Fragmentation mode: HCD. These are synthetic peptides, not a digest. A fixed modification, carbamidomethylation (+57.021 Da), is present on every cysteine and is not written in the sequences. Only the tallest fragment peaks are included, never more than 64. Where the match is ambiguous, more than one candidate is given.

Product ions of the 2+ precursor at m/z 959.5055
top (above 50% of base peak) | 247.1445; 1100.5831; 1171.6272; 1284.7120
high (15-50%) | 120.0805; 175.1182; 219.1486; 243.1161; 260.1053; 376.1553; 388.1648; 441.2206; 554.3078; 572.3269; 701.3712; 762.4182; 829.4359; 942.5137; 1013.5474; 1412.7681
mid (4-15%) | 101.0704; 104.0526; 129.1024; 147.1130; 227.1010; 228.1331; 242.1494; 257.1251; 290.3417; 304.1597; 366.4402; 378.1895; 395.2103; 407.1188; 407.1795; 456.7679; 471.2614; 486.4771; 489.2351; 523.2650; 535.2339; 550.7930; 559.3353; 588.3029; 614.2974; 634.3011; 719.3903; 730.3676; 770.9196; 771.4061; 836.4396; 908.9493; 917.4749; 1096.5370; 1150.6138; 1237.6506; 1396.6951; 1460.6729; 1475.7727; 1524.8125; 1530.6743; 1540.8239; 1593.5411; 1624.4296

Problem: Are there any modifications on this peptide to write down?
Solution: No modifications to list.

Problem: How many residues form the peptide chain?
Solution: 16 residues in total.

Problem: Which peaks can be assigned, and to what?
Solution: 175.1182 = y1+ | 304.1597 = y2+ | 441.2206 = y3+ | 554.3078 = y4+ | 701.3712 = y5+ | 829.4359 = y6+ | 942.5137 = y7+ | 1013.5474 = y8+ | 1100.5831 = y9+ | 550.7930 = y9++ | 1171.6272 = y10+ | 1284.7120 = y11+ | 1412.7681 = y12+ | 1540.8239 = y13+ | 770.9196 = y13++ | 836.4396 = y14++ | 247.1445 = b2+ | 378.1895 = b3+ | 634.3011 = b5+ | 730.3676 = b6-NH3+ | 219.1486 = a2+ | 242.1494 = internal QL | 257.1251 = internal QQ | 260.1053 = internal MQ | 388.1648 = internal MQQ | 535.2339 = internal FMQQ | 101.0704 = imm(Q) | 104.0526 = imm(M) | 120.0805 = imm(F)

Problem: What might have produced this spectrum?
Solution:
1) VFMQQLASALQFLHER (confidence 99%)

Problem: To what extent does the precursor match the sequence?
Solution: From the calculated m/z, 959.5038, an error of +1.8 ppm follows.

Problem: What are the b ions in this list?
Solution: b2, b3 and b5.

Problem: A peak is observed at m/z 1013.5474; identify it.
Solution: m/z 1013.5474 is assigned as y8+, that is, the last 8 residues (ALQFLHER), charge 1+.

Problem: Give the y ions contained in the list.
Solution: y1, y2, y3, y4, y5, y6, y7, y8, y9, y10, y11, y12, y13 and y14.